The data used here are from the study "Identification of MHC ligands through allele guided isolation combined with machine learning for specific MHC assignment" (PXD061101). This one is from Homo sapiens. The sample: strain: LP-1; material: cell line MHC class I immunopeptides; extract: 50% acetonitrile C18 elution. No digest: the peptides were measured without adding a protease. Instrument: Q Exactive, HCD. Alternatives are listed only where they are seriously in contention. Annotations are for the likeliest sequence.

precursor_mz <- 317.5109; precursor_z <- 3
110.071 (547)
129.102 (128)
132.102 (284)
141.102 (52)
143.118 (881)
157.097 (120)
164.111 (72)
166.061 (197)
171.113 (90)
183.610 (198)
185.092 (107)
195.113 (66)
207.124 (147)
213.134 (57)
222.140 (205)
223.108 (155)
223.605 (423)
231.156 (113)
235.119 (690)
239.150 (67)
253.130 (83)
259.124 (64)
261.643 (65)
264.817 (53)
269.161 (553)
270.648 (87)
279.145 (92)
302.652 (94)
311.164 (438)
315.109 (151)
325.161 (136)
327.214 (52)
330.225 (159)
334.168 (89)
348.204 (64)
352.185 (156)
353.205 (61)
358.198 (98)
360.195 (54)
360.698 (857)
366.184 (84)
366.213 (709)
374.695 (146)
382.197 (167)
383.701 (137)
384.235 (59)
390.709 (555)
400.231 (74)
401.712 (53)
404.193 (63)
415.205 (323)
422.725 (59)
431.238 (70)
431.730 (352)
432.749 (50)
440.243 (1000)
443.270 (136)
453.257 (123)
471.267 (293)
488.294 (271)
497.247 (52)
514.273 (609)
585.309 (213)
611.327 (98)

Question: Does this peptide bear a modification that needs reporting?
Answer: The answer is no.

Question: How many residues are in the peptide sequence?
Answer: It contains 9 residues.

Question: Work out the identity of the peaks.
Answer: 132.102 y1, 269.161 y2, 366.213 y3, 183.610 y3(2+), 390.709 y7(2+), 440.243 y8(2+), 171.113 b2, 327.214 b3, 164.111 b3(2+), 384.235 b4, 471.267 b5, 585.309 b6, 348.204 y3-H2O, 382.197 y7-NH3(2+), 431.238 y8-H2O(2+), 431.730 y8-NH3(2+), 453.257 b5-H2O, 143.118 a2, 443.270 a5, 207.124 internal PH-CO, 235.119 internal PH, 400.231 internal VRGS, 415.205 internal RGSN, 110.071 imm H

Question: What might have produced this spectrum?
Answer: AVRGSNPHL [99%]

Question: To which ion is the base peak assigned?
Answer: At m/z 440.243: y8(2+), corresponding to the last 8 residues (VRGSNPHL), charge 2+.

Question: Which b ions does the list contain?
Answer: b2, b3, b4, b5 and b6.

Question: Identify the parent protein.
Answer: Extended synaptotagmin-1 (ESYT1, Q9BSJ8), residues 168 to 176.

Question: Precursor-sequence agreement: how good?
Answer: We calculate m/z 317.5104, so the error is +1.6 ppm.